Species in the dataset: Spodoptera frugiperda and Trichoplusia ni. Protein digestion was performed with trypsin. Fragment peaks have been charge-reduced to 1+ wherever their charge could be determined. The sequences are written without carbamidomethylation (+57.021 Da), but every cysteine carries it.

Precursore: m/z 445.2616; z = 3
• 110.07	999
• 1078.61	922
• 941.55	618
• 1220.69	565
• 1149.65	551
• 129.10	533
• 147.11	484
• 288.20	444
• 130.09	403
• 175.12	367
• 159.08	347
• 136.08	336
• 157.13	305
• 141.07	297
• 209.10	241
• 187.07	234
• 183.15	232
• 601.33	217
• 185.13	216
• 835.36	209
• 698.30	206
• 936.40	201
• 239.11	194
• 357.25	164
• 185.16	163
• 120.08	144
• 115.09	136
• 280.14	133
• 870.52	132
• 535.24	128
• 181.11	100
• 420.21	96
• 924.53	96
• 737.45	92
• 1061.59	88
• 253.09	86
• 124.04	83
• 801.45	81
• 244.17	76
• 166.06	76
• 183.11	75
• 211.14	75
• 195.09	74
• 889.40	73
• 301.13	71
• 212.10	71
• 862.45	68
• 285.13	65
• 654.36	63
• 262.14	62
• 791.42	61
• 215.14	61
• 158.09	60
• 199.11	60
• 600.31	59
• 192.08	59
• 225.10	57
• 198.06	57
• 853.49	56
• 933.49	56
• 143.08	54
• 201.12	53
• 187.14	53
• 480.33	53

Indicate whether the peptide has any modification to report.
No reportable modification.

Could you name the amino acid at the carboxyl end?
Residue: arginine (R).

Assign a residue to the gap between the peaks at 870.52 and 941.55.
Gap of 71.03 observed, consistent with residue mass 71.04 for alanine (A).

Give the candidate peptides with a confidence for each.
LAAHALRPSELR
How sure: 0.99

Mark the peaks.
{"110.07": "Imm-H", "115.09": "internal AA-CO", "143.08": "internal AA", "157.13": "a2", "158.09": "y1-NH3", "175.12": "y1", "181.11": "internal AH-CO", "185.13": "b2", "209.10": "internal AH", "280.14": "internal AAH", "288.20": "y2", "601.33": "y5", "853.49": "y7-NH3", "870.52": "y7", "924.53": "y8-NH3", "941.55": "y8", "1061.59": "y9-NH3", "1078.61": "y9", "1149.65": "y10", "1220.69": "y11"}